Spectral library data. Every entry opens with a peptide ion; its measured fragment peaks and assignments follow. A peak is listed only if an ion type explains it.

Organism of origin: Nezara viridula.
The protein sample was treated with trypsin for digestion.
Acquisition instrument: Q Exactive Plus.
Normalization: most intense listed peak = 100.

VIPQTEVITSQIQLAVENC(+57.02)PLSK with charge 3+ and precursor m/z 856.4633
185.164 36 a2
213.159 11 b2
216.097 8 int(SQ)
226.118 31 int(PQ)
234.144 28 y2
242.149 29 int(QI)
310.214 7 b3
313.185 9 int(QLA)
317.144 6 int(TSQ)
327.166 7 int(PQT)
430.230 7 int(ITSQ)
444.279 61 y4
456.208 24 int(PQTE)
555.277 51 int(PQTEV)
604.307 11 y5
668.359 76 b6
718.352 38 y6
767.423 13 b7
829.391 8 y7-H2O
847.399 77 y7
880.512 10 b8
946.464 80 y8
1017.504 100 y9
1130.593 36 y10
1178.625 10 b11-H2O
1258.645 11 y11
Reliability: firm, 99%

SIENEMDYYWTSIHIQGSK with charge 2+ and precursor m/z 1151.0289
173.128 51 a2
201.123 28 b2
226.082 11 int(EN-H2O)
234.144 4 y2
244.092 25 int(EN)
291.165 32 y3
330.164 10 b3
355.125 13 int(ENE-H2O)
373.134 17 int(ENE)
401.214 11 y4-H2O
402.198 21 y4-NH3
419.224 41 y4
427.182 4 b4-NH3
444.206 11 b4
490.161 11 int(NEMD)
532.307 34 y5
555.241 15 b5-H2O
556.228 12 b5-NH3
573.252 39 b5
669.365 100 y6
704.293 6 b6
782.449 25 y7
801.307 10 b7-H2O
802.289 6 b7-NH3
819.315 12 b7
869.481 53 y8
965.359 6 b8-NH3
970.529 84 y9
982.376 6 b8
986.448 10 y16++
1041.949 4 y17-H2O++
1050.969 10 y17++
1051.467 16 y17++ iso1
1142.015 4 parent-H2O++
1142.525 11 parent-NH3++
1145.434 6 b9
1156.608 100 y10
1319.674 81 y11
1464.705 4 y12-H2O
1482.730 50 y12
1597.760 55 y13
1728.793 35 y14
1729.802 41 y14 iso1
1769.744 6 b14
1770.749 10 b14 iso1
1857.824 9 y15
1882.846 9 b15
1971.908 6 y16
Reliability: firm, 99%

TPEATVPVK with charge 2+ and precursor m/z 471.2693
130.088 11 y1-NH3
147.113 27 y1
148.118 2 y1 iso1
169.133 3 int(VP-CO)
171.113 25 a2
181.097 3 b2-H2O
197.128 4 int(VP)
199.108 27 b2
227.103 13 int(PE)
246.181 3 y2
310.139 3 b3-H2O
325.224 2 y3-H2O
328.150 5 b3
343.234 48 y3
381.176 4 b4-H2O
399.185 5 b4
411.740 5 y8-H2O++
420.745 100 y8++
442.302 4 y4
462.263 5 parent-H2O++
482.223 4 b5-H2O
498.256 7 int(PEATV)
500.237 2 b5
543.350 9 y5
571.305 1 a6
581.292 8 b6-H2O
595.306 2 int(PEATVP)
599.303 6 b6
614.386 28 y6
725.419 4 y7-H2O
743.429 27 y7
840.482 7 y8
Reliability: firm, 99%

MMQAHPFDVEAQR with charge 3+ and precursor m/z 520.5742
110.071 36 immonium H
120.081 15 immonium F
175.120 11 y1
181.108 8 int(AH-CO)
209.103 15 int(AH)
235.093 29 a2
235.118 5 int(HP)
260.105 5 int(MQ)
263.088 6 b2
331.141 4 int(MQA)
337.160 14 int(QAH)
360.154 4 int(PFD)
374.212 18 y3
468.200 14 int(MQAH)
481.242 15 y8++
503.256 12 y4
540.767 13 y9-H2O++
549.769 16 y9++
602.325 16 y5
640.310 15 y11-H2O++
640.807 30 y11-NH3++
649.315 9 y11++
714.838 36 y12++
717.350 20 y6
864.419 12 y7
943.464 4 y8-H2O
961.473 100 y8
1098.538 6 y9
1169.568 4 y10
Reliability: firm, 99%

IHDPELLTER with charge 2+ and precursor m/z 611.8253
86.097 18 immonium L/I
110.072 16 immonium H
175.119 7 y1
223.154 11 a2
251.150 56 b2
253.093 30 int(HD)
348.168 3 b3-H2O
366.177 48 b3
405.208 3 y3
518.291 3 y4
555.283 29 y9++
631.373 3 y5
857.471 100 y7
972.499 52 y8
Reliability: firm, 99%

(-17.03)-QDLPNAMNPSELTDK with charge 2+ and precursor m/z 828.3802
129.102 5 y1-H2O
147.112 14 y1
184.108 10 int(PN-CO)
212.102 64 int(PN)
229.118 4 int(DL)
262.139 10 y2
283.139 42 int(PNA)
312.155 12 a3
363.187 18 y3
414.180 9 int(PNAM)
476.270 16 y4
523.252 3 a5
551.245 14 b5
622.282 92 b6
650.300 10 y12-NH3++
658.809 68 y12++
692.343 10 y6
771.389 5 y7-H2O
789.396 100 y7
885.424 4 y8-H2O
903.438 63 y8
1034.482 47 y9
1105.515 25 y10
1219.555 13 y11
Reliability: firm, 99%